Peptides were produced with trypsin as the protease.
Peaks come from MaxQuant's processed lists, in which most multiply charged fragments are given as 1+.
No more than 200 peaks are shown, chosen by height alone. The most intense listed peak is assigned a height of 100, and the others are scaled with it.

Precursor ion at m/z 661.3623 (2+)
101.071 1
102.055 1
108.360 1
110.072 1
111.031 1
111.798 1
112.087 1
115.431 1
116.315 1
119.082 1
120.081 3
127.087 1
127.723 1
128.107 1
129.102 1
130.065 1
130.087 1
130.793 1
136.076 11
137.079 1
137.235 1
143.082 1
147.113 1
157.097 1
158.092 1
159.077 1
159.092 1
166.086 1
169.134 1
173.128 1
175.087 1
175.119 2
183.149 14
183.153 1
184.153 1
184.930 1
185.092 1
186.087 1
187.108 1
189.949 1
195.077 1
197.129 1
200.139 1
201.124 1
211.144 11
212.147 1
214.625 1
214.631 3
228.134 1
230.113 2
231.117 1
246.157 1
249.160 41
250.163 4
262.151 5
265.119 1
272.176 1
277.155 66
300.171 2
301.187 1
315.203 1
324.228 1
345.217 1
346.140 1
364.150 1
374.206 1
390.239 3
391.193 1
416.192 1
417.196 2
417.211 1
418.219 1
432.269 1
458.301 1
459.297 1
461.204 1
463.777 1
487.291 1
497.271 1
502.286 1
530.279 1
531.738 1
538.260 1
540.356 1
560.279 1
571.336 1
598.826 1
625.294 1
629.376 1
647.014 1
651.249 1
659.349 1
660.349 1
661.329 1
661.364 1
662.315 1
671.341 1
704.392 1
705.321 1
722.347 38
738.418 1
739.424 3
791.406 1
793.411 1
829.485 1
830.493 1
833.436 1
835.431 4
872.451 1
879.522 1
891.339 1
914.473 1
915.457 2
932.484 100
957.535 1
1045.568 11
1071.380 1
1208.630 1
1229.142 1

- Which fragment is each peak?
  * 175.119 = y1+ +R
* 262.151 = y2+ +S
* 391.193 = y3+ +E
* 538.260 = y4+ +F
* 625.294 = y5+ +S
* 722.347 = y6+ +P
* 835.431 = y7+ +L
* 418.219 = y7++
* 932.484 = y8+ +P
* 1045.568 = y9+ +I
* 1208.630 = y10+ +Y
* 277.155 = b2+ +IY
* 390.239 = b3+ +I
* 487.291 = b4+ +P
* 158.092 = y1-NH3+
* 705.321 = y6-NH3+
* 914.473 = y8-H2O+
* 915.457 = y8-NH3+
* 249.160 = a2+
* 459.297 = a4+
* 661.364 = p++
* 157.097 = internal PS-CO
* 183.149 = internal IP-CO
* 185.092 = internal PS
* 211.144 = internal IP
* 324.228 = internal IPL
* 346.140 = internal SFE-H2O
* 364.150 = internal SFE
* 374.206 = internal YIP
* 461.204 = internal PSFE
* 671.341 = internal PLPSFE
* 102.055 = immonium E
* 112.087 = immonium R-NH3
* 120.081 = immonium F
* 136.076 = immonium Y
* 137.079 = immonium Y isotope
* 184.153 = internal IP-CO isotope
* 212.147 = internal IP isotope
* 250.163 = a2+ isotope

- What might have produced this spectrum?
  IYIPLPSFESR
Confidence in the match: 99%

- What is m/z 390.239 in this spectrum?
  mz=390.239; ion=b3+; description=the first 3 residues (IYI), charge 1+

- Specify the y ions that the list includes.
  y1, y2, y3, y4, y5, y6, y7, y8, y9 and y10.

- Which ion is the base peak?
  The identity of the m/z 932.484 peak is y8+: the last 8 residues (PLPSFESR), charge 1+.